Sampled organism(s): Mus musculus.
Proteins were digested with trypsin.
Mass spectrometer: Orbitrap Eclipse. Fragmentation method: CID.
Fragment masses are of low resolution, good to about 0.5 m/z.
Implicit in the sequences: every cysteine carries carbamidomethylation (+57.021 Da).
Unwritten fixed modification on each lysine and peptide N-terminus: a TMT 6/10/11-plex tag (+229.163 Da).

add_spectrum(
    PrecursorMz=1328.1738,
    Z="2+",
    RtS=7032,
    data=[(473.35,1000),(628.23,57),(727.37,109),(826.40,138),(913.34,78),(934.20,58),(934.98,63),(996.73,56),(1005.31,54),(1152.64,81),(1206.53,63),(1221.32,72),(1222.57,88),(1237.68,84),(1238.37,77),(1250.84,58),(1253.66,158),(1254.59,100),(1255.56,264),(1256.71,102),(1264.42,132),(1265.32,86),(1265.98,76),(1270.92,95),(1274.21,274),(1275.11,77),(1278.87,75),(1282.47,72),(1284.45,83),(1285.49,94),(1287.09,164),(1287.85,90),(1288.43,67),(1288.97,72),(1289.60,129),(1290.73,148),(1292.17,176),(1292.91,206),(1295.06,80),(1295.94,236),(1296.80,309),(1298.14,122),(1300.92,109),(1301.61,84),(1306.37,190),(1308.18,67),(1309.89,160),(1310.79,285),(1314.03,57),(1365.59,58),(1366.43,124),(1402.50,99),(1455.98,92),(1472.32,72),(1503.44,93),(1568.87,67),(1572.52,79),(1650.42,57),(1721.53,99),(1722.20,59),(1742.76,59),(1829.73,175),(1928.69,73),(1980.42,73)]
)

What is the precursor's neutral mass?
The m/z less the proton mass (1.00728), all multiplied by 2, is 2654.333 Da.

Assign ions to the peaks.
473.35 y2 | 1829.73 y14 | 1253.66 y9 | 826.40 b6 | 1289.60 b10 | 1366.43 y10 | 727.37 b5 | 1254.59 y9 isotope | 1402.50 b11 | 1503.44 b12 | 1152.64 y8 | 913.34 b7 | 1928.69 y15 | 1742.76 y13 | 934.20 y6 | 628.23 b4 | 1005.31 y7

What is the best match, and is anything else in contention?
TPAEVVSTCDITFACVSDPK
Confidence in the match: very strong, 99%

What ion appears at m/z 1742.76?
The peak at m/z 1742.76 is assigned to y13, which represents the last 13 residues (TCDITFACVSDPK), charge 1+.